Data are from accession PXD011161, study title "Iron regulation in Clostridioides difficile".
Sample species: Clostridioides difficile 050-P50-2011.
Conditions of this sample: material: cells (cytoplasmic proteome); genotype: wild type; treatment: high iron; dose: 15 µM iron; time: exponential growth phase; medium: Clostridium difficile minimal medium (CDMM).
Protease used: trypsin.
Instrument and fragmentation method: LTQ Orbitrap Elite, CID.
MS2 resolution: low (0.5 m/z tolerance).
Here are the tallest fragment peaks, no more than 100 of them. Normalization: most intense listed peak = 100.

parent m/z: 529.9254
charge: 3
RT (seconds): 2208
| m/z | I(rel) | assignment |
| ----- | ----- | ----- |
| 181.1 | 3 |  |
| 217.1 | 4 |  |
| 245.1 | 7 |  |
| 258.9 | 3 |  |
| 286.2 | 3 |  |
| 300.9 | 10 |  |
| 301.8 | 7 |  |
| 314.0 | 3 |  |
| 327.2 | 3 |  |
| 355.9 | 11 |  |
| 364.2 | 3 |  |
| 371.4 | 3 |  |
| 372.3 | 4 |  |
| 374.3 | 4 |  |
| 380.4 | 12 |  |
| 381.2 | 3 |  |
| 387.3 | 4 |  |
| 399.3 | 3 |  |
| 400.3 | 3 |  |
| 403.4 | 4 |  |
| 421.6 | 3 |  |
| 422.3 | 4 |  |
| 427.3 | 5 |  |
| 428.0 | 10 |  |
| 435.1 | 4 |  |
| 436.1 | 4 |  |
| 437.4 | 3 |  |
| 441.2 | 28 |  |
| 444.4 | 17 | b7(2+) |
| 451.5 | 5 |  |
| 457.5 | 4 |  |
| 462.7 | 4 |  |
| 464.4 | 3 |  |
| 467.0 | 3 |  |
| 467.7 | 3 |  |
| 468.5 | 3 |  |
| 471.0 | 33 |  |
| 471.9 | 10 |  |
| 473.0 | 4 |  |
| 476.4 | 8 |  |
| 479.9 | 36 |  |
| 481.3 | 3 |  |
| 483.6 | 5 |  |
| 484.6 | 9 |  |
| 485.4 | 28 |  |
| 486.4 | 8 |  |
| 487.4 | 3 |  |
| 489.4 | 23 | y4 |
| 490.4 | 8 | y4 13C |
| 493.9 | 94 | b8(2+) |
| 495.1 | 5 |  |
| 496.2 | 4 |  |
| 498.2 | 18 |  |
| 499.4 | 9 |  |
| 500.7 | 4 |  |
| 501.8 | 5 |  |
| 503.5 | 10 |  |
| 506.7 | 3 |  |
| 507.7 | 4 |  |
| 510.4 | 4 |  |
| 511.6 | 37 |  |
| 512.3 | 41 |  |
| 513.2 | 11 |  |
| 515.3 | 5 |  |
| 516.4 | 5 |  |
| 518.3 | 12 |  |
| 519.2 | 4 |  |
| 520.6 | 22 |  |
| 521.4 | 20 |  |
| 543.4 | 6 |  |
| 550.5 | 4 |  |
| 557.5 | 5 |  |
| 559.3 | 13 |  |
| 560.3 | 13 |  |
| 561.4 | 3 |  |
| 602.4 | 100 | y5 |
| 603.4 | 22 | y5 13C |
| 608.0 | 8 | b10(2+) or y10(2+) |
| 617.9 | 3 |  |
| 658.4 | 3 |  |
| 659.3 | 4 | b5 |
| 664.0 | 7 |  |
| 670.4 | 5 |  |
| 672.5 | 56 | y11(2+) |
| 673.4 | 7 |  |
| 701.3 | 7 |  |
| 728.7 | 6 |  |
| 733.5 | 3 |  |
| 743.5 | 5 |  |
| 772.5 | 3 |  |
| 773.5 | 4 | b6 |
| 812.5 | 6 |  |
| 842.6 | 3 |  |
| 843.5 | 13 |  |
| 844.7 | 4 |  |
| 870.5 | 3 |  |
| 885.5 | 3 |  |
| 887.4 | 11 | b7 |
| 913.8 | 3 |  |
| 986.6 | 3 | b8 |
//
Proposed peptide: DEEERNNVIDINK
Match confidence: near certain
Competing matches: none
Elemental formula: C64H106N20O27 | Precursor error: +0.5 ppm | Bond coverage: 6 of 12 | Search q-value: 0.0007 | Residues the ladder does not order: D1-E2, E3-R5, D10-K13